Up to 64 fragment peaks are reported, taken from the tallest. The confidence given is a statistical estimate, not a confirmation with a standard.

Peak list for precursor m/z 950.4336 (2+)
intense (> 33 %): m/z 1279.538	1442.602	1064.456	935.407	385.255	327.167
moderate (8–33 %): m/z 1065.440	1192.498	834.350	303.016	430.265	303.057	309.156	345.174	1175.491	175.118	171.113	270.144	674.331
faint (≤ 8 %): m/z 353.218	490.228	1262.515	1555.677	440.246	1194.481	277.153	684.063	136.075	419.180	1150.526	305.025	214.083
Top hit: LGSSLYSQETC[+57.0215]C[+57.0215]EPIR (0.99)
Modifications: carbamidomethylation on C11 and carbamidomethylation on C12 | Theoretical neutral mass: 1898.8502 Da | Bonds covered: 11 of 15 | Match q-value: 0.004 | Precursor neutral mass: 1898.853 Da | Specificity: one end was not made by the enzyme
Peak labels: 136.075 [Y immonium] | 171.113 [b_2] | 175.118 [y_1] | 277.153 [int(LY)] | 327.167 [b_4-H2O] | 345.174 [b_4] | 385.255 [y_3] | 440.246 [b_5-H2O] | 674.331 [y_5] | 834.350 [y_6] | 935.407 [y_7] | 1064.456 [y_8] | 1175.491 [y_9-NH3] | 1192.498 [y_9] | 1262.515 [y_10-NH3] | 1279.538 [y_10] | 1442.602 [y_11] | 1555.677 [y_12]

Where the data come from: Recorded for this sample: organism: soil microbial community; material: topsoil (0-10 cm, composite); extract: SDS boiling extraction, in-gel tryptic digest. Protein digestion was performed with trypsin. Data were collected with HCD fragmentation on Q Exactive.